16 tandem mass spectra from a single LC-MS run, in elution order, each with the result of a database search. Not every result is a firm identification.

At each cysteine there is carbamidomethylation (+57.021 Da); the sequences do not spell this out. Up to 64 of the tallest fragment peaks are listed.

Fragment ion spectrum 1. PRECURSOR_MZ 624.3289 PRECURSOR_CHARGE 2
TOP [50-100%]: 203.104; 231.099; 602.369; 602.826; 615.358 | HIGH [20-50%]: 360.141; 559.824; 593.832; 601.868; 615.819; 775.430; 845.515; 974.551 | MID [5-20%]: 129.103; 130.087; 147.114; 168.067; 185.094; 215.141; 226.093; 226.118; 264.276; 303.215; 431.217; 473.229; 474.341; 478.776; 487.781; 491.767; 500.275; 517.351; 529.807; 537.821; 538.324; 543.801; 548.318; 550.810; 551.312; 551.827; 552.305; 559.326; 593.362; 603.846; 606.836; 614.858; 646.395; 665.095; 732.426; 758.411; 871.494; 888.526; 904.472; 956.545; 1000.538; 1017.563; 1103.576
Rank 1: TEELEEAK[+43.0058]KK (uncertain); or TEELEEAKK[+43.0058]K (outside chance)
The doubt is over which residue is modified.
Peaks accounted for for the leading candidate:
231.099	b2+
203.104	a2+
360.141	b3+
615.819	p-NH3++
775.430	y6+
129.103	y1-H2O+
888.526	y7+
871.494	y7-NH3+
1017.563	y8+
147.114	y1+
646.395	y5+
517.351	y4+
1000.538	y8-NH3+
500.275	y8-H2O++
758.411	y6-NH3+
473.229	b4+
130.087	y1-NH3+

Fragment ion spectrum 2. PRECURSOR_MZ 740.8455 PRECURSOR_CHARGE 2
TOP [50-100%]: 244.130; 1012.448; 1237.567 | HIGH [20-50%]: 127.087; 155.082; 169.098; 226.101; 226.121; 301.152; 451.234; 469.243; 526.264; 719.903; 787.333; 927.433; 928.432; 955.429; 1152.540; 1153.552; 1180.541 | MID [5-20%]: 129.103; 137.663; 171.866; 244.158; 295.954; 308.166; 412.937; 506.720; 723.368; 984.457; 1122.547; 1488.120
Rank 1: NGDRGETGPAGPAGPAG (probable)
Peaks accounted for:
244.130	y3+
1237.567	b14+
1012.448	b11+
301.152	y4+
955.429	b10+
169.098	int PA
226.121	y3-H2O+
1180.541	b13+
469.243	y6+
155.082	int GP
787.333	b8+
526.264	y7+
1153.552	a13+ isotope
1152.540	a13+
451.234	int PAGPAG
928.432	a10+ isotope
927.433	a10+
127.087	int GP-CO
984.457	a11+

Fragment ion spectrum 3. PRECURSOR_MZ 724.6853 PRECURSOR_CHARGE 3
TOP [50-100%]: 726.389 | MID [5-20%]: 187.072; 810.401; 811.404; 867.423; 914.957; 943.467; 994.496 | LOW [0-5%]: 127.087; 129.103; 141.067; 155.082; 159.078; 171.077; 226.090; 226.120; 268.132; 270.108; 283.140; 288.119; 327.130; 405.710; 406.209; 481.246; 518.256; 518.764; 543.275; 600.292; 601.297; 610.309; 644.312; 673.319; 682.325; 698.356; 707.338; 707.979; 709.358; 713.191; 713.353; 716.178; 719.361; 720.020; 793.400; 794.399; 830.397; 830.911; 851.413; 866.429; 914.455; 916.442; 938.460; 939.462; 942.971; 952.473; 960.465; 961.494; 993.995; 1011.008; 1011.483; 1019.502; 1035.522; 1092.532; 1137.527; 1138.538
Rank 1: GETGPAGRPGEAGPAGPP[+15.9949]GPP[+15.9949]GEK (favoured)
Peaks accounted for:
867.423	y9+
187.072	b2+
811.404	y8+ isotope
810.401	y8+
713.353	y7+
159.078	a2+
406.209	y8++ isotope
405.710	y8++
914.455	y20++
226.120	int GPA
543.275	y5+
327.130	b4-H2O+
1138.538	b13+ isotope
673.319	b16-NH3++
1137.527	b13+
1035.522	y11+
600.292	y6+
518.256	y11++
129.103	y1-H2O+
1092.532	y12+
942.971	y21++
644.312	b15-H2O++
938.460	y10+
283.140	int GPAG
288.119	b3+
270.108	b3-H2O+
830.397	y18++
268.132	int GPP[+15.9949]

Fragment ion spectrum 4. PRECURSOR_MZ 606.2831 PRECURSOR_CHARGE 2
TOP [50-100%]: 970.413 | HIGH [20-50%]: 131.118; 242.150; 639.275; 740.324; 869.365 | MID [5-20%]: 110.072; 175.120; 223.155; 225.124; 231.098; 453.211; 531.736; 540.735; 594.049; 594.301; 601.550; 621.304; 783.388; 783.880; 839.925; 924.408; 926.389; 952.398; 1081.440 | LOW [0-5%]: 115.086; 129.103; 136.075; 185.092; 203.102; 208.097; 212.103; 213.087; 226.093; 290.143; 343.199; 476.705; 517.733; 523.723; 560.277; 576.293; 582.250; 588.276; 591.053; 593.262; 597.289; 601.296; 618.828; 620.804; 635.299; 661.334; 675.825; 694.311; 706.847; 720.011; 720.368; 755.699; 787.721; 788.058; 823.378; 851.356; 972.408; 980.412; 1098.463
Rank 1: LQTETGEYS[+27.9949]R (probable)
Peaks accounted for:
970.413	y8+
740.324	y6+
242.150	b2+
869.365	y7+
639.275	y5+
225.124	b2-NH3+
1081.440	y9-NH3+
175.120	y1+
453.211	y3+
540.735	y9-H2O++
952.398	y8-H2O+
231.098	int TE
213.087	int TE-H2O
851.356	y7-H2O+
1098.463	y9+
136.075	immonium Y
343.199	b3+
582.250	y4+
290.143	y2+
203.102	int TE-CO
476.705	y8-H2O++

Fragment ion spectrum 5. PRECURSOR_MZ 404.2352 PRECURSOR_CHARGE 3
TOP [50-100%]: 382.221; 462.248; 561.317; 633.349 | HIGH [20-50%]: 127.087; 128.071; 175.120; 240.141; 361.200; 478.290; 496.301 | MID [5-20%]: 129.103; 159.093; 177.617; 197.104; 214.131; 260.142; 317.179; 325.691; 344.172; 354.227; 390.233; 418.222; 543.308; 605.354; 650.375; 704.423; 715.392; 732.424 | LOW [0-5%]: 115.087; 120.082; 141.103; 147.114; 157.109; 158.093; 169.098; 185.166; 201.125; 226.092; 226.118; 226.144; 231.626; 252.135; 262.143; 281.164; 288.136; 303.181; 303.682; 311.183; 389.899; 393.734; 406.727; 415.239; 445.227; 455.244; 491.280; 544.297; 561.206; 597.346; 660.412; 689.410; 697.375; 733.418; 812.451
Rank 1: GRPAPK[+43.0058]VTWR (probable)
Peaks accounted for:
462.248	y3+
561.317	y4+
382.221	b4+
633.349	b6-NH3+
175.120	y1+
240.141	b5++
361.200	y2+
317.179	b6-NH3++
715.392	y5-NH3+
354.227	a4+
197.104	b2-NH3+
214.131	b2+
543.308	y4-H2O+
732.424	y5+
650.375	b6+
344.172	y2-NH3+
325.691	b6++
260.142	int TW-CO
159.093	immonium W
141.103	int PA-CO
231.626	y3++
288.136	int TW
406.727	y6-NH3++
158.093	y1-NH3+
415.239	y6++
201.125	int VT
812.451	y6-NH3+
311.183	b3+
281.164	y4++
169.098	int PA
157.109	y1-H2O+

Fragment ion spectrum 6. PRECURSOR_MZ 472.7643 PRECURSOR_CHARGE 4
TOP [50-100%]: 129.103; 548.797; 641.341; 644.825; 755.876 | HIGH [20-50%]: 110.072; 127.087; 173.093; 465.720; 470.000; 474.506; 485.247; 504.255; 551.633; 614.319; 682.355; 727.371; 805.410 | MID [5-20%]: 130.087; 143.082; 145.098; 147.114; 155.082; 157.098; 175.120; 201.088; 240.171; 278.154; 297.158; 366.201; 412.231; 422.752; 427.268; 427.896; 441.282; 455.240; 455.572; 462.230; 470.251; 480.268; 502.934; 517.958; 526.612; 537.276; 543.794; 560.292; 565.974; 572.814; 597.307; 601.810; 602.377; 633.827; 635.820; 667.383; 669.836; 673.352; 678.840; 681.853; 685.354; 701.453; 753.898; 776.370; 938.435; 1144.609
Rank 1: [+43.0058]-IKAAVPSIKHCLDHGAK (outside chance); or IK[+43.0058]AAVPSIKHCLDHGAK (outside chance)
The doubt is over which residue is modified.
Peaks accounted for for the leading candidate:
129.103	a1+
110.072	immonium H
147.114	y1+
681.853	y12++
427.268	b4+
157.098	b1+
412.231	y4+
130.087	y1-NH3+

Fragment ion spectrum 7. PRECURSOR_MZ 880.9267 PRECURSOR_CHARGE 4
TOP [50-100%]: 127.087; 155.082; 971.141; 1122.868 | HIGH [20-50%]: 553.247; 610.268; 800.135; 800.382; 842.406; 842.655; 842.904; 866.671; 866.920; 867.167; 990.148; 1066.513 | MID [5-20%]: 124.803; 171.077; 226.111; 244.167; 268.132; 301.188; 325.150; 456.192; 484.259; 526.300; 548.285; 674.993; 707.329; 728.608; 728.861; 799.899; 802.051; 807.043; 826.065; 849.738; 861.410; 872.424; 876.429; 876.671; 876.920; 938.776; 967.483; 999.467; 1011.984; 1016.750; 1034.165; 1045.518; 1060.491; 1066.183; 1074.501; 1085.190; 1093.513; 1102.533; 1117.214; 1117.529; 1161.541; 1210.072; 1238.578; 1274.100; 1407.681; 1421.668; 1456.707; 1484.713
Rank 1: GPP[+15.9949]GPMGPPGLAGPP[+15.9949]GEAGREGSP[+15.9949]GAEGAP[+15.9949]GRDGPAGPK (outside chance)
Peaks accounted for:
1122.868	y37+++
127.087	a2+
971.141	y32+++
155.082	b2+
866.920	y38++++ isotope
842.655	y37++++ isotope
1066.513	y35+++ isotope
867.167	y38++++ 2nd isotope
990.148	y33+++
842.904	y37++++ 2nd isotope
610.268	b7+
842.406	y37++++
553.247	b6+
866.671	y38++++
1238.578	y27++
1066.183	y35+++
1085.190	y36+++
876.920	p-NH3++++ isotope
826.065	y27+++
876.671	p-NH3++++
548.285	y12++
325.150	b4+
268.132	b3+
1274.100	y28++
807.043	y26+++
171.077	int P[+15.9949]G
938.776	y31+++
484.259	y10++
1407.681	y31++
526.300	y6+
849.738	y28+++
1210.072	y26++
1161.541	y25++
456.192	int P[+15.9949]GPMG
1102.533	b13+
674.993	y22+++
1045.518	b12+
1011.984	y22++
876.429	p-H2O++++
707.329	b8+
244.167	y2+
1484.713	y33++
301.188	y3+

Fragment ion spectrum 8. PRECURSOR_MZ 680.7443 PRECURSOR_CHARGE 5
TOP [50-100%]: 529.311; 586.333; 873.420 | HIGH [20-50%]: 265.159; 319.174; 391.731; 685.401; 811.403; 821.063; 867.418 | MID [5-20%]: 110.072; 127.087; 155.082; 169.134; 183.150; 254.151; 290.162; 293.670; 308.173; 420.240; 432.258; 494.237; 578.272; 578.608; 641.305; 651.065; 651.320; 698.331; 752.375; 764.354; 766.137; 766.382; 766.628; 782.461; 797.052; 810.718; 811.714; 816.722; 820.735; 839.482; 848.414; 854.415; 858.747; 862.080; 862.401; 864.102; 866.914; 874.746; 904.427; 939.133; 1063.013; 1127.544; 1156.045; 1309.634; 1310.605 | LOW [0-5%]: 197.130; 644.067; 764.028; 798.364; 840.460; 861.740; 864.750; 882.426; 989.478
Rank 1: GIHGEFGLP[+15.9949]GPAGSRGERGPP[+15.9949]GESGATGPVGPIGSR (outside chance)
Peaks accounted for:
586.333	y6+
873.420	b28+++
529.311	y5+
821.063	b26+++ isotope
685.401	y7+
265.159	y5++
391.731	y8++
319.174	y3+
169.134	int PV-CO
797.052	b25+++
854.415	b27+++
308.173	b3+
820.735	b26+++
782.461	y8+
155.082	int GP
293.670	y6++
110.072	immonium H
432.258	y4+
494.237	b5+
127.087	int GP-CO
698.331	b7+
641.305	b6+
290.162	b3-H2O+
839.482	y9+
1309.634	b28++
420.240	y9++
254.151	int GPV
197.130	int PV

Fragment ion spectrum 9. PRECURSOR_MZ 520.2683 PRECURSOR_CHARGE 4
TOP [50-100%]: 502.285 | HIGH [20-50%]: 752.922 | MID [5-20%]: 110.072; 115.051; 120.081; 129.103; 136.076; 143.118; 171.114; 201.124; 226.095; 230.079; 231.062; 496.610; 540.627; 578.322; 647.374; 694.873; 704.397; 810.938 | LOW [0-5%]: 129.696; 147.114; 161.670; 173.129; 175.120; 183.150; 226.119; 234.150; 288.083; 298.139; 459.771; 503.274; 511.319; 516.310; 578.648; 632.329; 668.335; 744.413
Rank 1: GGDDLDPNYVLSSRVRTGR with an M+1 precursor (secure)
Peaks accounted for:
502.285	y13+++
752.922	y13++
540.627	y14+++
647.374	y11++
201.124	int LS
115.051	b2+
704.397	y12++
578.322	y15+++
230.079	b3+
136.076	immonium Y
231.062	int DD
288.083	int GDD
744.413	y13-NH3++
516.310	y9++
173.129	int LS-CO
175.120	y1+
459.771	y8++

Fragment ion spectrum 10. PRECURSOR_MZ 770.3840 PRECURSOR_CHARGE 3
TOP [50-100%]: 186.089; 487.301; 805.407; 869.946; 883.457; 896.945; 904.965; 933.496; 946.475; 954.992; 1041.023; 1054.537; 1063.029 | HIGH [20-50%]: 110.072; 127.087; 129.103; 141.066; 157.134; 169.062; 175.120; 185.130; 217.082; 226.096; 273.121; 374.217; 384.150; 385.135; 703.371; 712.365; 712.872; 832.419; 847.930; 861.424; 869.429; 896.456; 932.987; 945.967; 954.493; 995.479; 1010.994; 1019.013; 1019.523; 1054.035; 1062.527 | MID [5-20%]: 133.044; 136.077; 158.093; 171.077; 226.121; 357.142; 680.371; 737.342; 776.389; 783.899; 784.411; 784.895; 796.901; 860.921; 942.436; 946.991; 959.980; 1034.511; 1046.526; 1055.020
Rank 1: ANSEVAQWRTK[+43.0058]YETDAIQR (favoured)
Peaks accounted for:
904.965	y14++
954.992	y15++ isotope
1063.029	y17++ isotope
186.089	b2+
805.407	y12++
487.301	y4+
946.475	y15-NH3++ isotope
954.493	y15++
1062.527	y17++
869.429	y13++
896.456	y14-NH3++
273.121	b3+
169.062	b2-NH3+
703.371	y6+
175.120	y1+
1019.523	y16++ isotope
995.479	y8+
945.967	y15-NH3++
861.424	y13-NH3++ isotope
384.150	b4-H2O+
832.419	y7+
385.135	b4-NH3+
712.872	y11++ isotope
1019.013	y16++
712.365	y11++
860.921	y13-NH3++
796.901	y12-NH3++
136.077	immonium Y
158.093	a2+

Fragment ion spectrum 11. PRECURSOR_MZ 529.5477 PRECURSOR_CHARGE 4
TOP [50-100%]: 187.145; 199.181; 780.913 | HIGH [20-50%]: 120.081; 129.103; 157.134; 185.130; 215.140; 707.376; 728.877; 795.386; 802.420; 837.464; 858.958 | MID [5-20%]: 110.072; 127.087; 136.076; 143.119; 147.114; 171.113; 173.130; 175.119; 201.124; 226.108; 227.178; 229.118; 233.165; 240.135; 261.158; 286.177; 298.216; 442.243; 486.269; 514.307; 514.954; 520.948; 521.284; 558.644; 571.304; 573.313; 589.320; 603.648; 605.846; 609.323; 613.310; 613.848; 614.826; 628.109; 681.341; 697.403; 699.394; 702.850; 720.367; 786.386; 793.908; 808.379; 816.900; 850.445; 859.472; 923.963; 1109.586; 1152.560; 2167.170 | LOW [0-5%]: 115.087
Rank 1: unknown

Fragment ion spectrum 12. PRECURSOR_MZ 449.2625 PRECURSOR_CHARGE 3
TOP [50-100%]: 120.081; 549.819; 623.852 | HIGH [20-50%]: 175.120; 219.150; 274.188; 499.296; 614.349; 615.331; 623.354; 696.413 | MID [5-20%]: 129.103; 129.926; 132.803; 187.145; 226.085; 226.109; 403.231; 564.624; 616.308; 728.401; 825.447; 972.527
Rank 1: VFTLRIPDEVR with an M+1 precursor (secure)
Peaks accounted for:
549.819	y9++
120.081	immonium F
623.852	y10++ isotope
623.354	y10++
219.150	a2+
274.188	y2+
614.349	y10-H2O++
175.120	y1+
499.296	y8++
403.231	y3+
728.401	y6+

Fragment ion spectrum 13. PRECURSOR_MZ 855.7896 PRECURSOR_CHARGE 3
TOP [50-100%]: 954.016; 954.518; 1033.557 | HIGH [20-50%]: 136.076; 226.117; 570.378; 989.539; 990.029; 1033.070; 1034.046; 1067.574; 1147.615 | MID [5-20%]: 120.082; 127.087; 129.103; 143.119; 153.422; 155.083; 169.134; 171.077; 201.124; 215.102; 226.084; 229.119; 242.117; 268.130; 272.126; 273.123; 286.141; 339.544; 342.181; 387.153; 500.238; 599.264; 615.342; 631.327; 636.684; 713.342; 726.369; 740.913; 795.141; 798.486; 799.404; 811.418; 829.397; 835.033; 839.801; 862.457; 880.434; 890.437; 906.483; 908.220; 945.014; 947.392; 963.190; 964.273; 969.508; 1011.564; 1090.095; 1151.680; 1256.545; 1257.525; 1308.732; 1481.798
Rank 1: GDVDLSAPSLEGDLKGPDIDIRGPK with an M+1 precursor (probable)
Peaks accounted for:
954.518	y18++ isotope
954.016	y18++
570.378	y5+
989.539	y19++
129.103	y1-H2O+
387.153	b4+
945.014	y18-H2O++
272.126	b3+
286.141	int GDL
798.486	y7+
740.913	y14++
500.238	b5+

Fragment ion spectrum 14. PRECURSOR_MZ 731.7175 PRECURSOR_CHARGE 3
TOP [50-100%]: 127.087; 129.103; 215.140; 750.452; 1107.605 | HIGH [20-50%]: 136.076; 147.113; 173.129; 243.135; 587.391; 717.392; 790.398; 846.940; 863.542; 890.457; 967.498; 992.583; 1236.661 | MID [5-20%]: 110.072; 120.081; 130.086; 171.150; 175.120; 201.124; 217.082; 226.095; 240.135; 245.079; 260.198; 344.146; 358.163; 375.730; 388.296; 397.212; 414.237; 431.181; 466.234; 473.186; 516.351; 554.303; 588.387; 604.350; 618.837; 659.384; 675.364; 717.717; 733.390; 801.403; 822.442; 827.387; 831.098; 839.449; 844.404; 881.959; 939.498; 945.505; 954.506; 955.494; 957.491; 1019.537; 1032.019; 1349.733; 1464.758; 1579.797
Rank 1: LEK[+43.0058]SIDDLEDELYAQKLK (probable)
Peaks accounted for:
129.103	y1-H2O+
750.452	y6+
215.140	a2+
1107.605	y9+
890.457	y15++
587.391	y5+
243.135	b2+
790.398	y13++
967.498	y16-NH3++
863.542	y7+
1236.661	y10+
136.076	immonium Y
846.940	y14++
147.113	y1+
173.129	int SI-CO
992.583	y8+
245.079	int ED
201.124	int SI
388.296	y3+
844.404	b7+
130.086	y1-NH3+
260.198	y2+
516.351	y4+
414.237	b3+
675.364	y11++
1579.797	y13+
344.146	int IDD
431.181	int SIDD
375.730	y6++
1032.019	y17-NH3++
957.491	b8+
1349.733	y11+
358.163	int DLE
473.186	int DDLE
827.387	b7-NH3+
1464.758	y12+
618.837	y10++
217.082	int ED-CO
397.212	b3-NH3+
554.303	y9++

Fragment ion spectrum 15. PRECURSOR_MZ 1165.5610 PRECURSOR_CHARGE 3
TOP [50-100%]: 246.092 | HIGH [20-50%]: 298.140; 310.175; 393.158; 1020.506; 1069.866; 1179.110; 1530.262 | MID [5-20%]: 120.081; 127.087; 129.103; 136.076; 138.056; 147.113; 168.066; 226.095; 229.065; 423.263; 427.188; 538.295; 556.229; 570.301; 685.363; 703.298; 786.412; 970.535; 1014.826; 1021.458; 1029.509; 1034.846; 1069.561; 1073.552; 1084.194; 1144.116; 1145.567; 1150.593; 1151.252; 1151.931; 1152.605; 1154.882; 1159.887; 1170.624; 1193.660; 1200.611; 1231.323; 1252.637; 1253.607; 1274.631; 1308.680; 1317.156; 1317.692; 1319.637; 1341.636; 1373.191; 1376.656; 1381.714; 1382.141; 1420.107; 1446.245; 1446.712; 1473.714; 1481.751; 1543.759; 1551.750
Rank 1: no peptide assigned

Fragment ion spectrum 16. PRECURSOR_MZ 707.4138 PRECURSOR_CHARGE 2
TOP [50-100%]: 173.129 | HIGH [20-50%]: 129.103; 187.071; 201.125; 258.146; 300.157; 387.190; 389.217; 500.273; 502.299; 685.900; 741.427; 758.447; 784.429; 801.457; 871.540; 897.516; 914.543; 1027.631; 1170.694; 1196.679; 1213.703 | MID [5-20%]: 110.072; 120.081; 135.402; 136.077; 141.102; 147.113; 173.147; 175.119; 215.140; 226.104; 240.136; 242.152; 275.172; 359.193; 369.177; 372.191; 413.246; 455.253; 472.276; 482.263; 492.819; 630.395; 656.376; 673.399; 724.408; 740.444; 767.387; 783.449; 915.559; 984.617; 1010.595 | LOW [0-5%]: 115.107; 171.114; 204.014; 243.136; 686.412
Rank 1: SLGELIQK[+43.0058]LNGAK (probable)
Peaks accounted for:
173.129	a2+
801.457	y7+
914.543	y8+
300.157	int LGE
784.429	y7-NH3+
201.125	b2+
387.190	b4+
389.217	y4+
502.299	y5+
258.146	b3+
129.103	y1-H2O+
187.071	int GE
1213.703	y11+
897.516	y8-NH3+
741.427	b7+
1027.631	y9+
500.273	b5+
1196.679	b11+
275.172	y3+
147.113	y1+
359.193	a4+
369.177	b4-H2O+
482.263	b5-H2O+
1010.595	y9-NH3+
673.399	y6+
472.276	a5+
656.376	y6-NH3+
215.140	int EL-CO
240.136	b3-H2O+
242.152	int IQ
372.191	y4-NH3+
171.114	int LG
243.136	int EL

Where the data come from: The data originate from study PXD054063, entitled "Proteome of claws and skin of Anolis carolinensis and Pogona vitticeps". The study's record names Anolis carolinensis and Pogona vitticeps. Proteolysis: trypsin. Spectra from Orbitrap Exploris 480, fragmentation method HCD.